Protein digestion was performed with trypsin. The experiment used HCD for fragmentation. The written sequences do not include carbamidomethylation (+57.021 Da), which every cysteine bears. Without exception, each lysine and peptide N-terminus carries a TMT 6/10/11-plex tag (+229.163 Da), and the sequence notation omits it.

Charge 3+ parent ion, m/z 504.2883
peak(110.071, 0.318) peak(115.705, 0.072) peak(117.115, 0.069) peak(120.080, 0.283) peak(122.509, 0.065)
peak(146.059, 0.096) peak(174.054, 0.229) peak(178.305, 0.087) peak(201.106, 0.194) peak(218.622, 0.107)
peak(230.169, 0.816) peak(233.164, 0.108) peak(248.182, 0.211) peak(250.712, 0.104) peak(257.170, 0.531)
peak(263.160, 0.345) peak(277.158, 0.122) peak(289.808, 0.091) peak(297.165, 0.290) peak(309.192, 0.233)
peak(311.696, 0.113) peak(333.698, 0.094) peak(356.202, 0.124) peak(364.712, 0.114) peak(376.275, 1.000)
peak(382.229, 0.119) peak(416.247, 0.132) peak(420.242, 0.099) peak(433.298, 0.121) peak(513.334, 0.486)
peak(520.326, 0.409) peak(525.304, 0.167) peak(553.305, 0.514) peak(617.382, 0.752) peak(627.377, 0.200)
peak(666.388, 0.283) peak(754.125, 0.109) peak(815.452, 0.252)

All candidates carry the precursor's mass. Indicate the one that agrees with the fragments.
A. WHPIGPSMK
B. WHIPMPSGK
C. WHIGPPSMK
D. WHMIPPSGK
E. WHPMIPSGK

Answer B: WHIPMPSGK.

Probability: 90%
Peak annotations: 376.275 y_1; 230.169 tag ion; 617.382 y_4; 553.305 b_2; 520.326 y_3; 110.071 Imm-H; 666.388 b_3; 309.192 y_4^2; 525.304 a_2; 416.247 b_1; 277.158 b_2^2; 433.298 y_2; 382.229 b_4^2; 333.698 b_3^2